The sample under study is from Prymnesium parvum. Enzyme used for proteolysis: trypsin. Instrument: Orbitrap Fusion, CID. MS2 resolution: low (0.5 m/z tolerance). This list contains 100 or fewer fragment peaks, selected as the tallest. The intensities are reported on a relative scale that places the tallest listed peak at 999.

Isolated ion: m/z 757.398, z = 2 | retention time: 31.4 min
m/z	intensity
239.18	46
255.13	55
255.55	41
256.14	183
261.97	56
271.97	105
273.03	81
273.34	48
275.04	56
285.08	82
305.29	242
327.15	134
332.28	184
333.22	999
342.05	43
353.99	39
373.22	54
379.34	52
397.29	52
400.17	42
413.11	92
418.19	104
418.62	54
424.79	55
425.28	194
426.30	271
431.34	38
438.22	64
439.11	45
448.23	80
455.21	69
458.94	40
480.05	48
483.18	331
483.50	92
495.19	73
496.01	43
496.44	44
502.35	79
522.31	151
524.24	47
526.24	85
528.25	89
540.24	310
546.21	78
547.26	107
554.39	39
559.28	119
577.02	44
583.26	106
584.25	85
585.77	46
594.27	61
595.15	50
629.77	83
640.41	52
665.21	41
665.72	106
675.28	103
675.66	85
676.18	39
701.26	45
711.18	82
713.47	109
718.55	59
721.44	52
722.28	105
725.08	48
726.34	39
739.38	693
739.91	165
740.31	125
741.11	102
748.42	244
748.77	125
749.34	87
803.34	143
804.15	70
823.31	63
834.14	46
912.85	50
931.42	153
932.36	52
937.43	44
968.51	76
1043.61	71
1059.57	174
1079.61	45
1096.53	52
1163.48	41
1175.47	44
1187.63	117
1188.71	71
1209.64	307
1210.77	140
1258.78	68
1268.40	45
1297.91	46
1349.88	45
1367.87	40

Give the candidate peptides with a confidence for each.
LAAAQQQQEQISAK
Reliability: confident
Not ruled out: none found

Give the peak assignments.
256.14 b3
305.29 y3
327.15 b4
400.17 y4-H2O
418.19 y4
438.22 b5-NH3
455.21 b5
528.25 y5-H2O
546.21 y5
583.26 b6
594.27 y10^2+
629.77 y11^2+
675.28 y6
748.42 p-H2O^2+
803.34 y7
804.15 y7 isotope
931.42 y8
932.36 y8 isotope
968.51 b9
1059.57 y9
1096.53 b10
1187.63 y10
1188.71 y10 isotope
1209.64 b11
1210.77 b11 isotope
1258.78 y11

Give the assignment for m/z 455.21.
At m/z 455.21 the ion is b5, which denotes the first 5 residues (LAAAQ), charge 1+.

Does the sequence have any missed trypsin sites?
Missed sites: 0.

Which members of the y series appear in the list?
y3, y4, y5, y6, y7, y8, y9, y10 and y11.